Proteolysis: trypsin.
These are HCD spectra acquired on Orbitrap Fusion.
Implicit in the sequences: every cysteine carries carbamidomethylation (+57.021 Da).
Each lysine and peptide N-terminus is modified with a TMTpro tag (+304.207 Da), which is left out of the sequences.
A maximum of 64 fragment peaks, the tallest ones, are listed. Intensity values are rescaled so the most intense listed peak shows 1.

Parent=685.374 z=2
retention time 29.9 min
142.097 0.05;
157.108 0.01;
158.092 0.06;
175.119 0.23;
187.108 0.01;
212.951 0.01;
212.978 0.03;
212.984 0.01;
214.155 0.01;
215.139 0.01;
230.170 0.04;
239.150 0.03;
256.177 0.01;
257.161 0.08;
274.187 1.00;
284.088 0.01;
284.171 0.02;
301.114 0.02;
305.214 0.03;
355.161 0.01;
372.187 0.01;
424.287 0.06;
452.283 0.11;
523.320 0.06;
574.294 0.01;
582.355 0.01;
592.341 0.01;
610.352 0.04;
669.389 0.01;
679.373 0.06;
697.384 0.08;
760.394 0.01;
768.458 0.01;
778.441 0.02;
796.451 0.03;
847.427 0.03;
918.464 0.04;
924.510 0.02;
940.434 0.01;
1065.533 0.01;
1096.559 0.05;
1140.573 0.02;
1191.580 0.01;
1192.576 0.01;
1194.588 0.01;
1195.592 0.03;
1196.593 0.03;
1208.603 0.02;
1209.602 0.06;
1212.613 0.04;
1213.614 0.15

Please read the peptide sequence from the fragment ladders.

The precursor has m/z 685.374 and charge 2+, which gives a neutral mass of 1368.733 Da.

y ladder (C-terminus first), start = water + proton (19.018):
y1 175.119: +156.101 = R
y2 274.187: +99.068 = V
y? 574.294: +300.107 = a gap that could be H + Y, or N + W
y? 760.394: +186.100 = a gap that could be S + V
y? 847.427: +87.033 = S
y? 918.464: +71.037 = A
Gap from the last y ion to MH+: 451.28 = F with the terminal +304.21

Start at 1.007 (a proton) and follow the b series from the N-terminus:
b1 452.283: +451.276 = F with the terminal +304.21
b2 523.320: +71.037 = A
b3 610.352: +87.032 = S
b4 697.384: +87.032 = S
b5 796.451: +99.067 = V
b6 924.510: +128.059 = Q
b8 1096.559: +172.049 = a gap that could be D + G
What remains between the final b ion and the whole peptide (MH+, less water)? 255.17 = a gap that could be R + V

From these steps alone: FASSVQ[172.049]VR.

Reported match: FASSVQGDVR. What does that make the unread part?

GD accounts for the 172.049 gap (calc. 172.048).
Whole peptide: calculated 1368.732 Da, measured 1368.733.

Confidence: firm
Interpreted peaks:
- 157.108: y1-H2O
- 158.092: y1-NH3
- 175.119: y1
- 187.108: int SV
- 256.177: y2-H2O
- 257.161: y2-NH3
- 274.187: y2
- 301.114: int QGD
- 305.214: whole tag
- 372.187: y3-NH3
- 424.287: a1
- 452.283: b1
- 523.320: b2
- 574.294: y5
- 582.355: a3
- 592.341: b3-H2O
- 610.352: b3
- 669.389: a4
- 679.373: b4-H2O
- 697.384: b4
- 760.394: y7
- 768.458: a5
- 778.441: b5-H2O
- 796.451: b5
- 847.427: y8
- 918.464: y9
- 924.510: b6
- 1096.559: b8